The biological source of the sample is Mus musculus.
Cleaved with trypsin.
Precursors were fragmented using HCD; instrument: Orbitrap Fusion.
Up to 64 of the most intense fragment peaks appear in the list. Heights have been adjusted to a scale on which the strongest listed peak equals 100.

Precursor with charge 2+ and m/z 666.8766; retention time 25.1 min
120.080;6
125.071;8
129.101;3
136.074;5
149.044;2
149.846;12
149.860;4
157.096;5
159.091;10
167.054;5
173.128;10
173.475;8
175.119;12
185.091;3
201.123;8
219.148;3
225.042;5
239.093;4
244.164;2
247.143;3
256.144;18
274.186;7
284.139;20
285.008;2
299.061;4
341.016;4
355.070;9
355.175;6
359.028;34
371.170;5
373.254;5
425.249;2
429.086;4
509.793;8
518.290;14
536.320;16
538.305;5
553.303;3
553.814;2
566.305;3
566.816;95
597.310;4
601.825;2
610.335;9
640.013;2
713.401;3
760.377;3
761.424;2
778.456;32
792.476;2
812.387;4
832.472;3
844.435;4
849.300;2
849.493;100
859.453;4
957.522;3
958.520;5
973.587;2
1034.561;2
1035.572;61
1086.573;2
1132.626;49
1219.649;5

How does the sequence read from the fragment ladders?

Charge 2+ and m/z 666.8766 put the neutral mass of the precursor at 1331.739 Da.

y series from the C-terminal end, starting value H2O + H+ (19.018):
y1 175.119: +156.101 = R
y2 274.186: +99.067 = V
y3 373.254: +99.068 = V
y4 536.320: +163.066 = Y
y ion 778.456: +242.136 = perhaps E + L/I, or K + N (order unknown)
y ion 849.493: +71.037 = A
y ion 1035.572: +186.079 = W
y ion 1132.626: +97.054 = P
y ion 1219.649: +87.023 = S
What is left from the last y ion to MH+: 113.10 = L/I

That gives LSPWA(242.136 Da)YVVR; these steps do not settle the rest. L stands for leucine or isoleucine, which have the same mass.

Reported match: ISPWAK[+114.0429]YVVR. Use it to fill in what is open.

242.136 = K[+114.0429] (calculated 242.138)
Calculated mass 1331.735 Da; observed 1331.739 Da.

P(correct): 99%
What each peak is:
| m/z | ion |
|---|---|
| 849.493 | y6 |
| 566.816 | y8(2+) |
| 1035.572 | y7 |
| 1132.626 | y8 |
| 778.456 | y5 |
| 284.139 | internal PW |
| 256.144 | internal PW-28 |
| 536.320 | y4 |
| 518.290 | y7(2+) |
| 175.119 | y1 |
| 159.091 | immonium W |
| 173.128 | a2 |
| 610.335 | y9(2+) |
| 201.123 | b2 |
| 274.186 | y2 |
| 355.175 | internal PWA |
| 373.254 | y3 |
| 1219.649 | y9 |
| 136.074 | immonium Y |
| 157.096 | internal SP-28 |
| 371.170 | internal SPW |
| 597.310 | internal PWAK[+114.0429] |
| 185.091 | internal SP |
| 832.472 | y6-17 |
| 760.377 | internal PWAK[+114.0429]Y |
| 601.825 | y9-17(2+) |
| 425.249 | y6(2+) |
| 761.424 | y5-17 |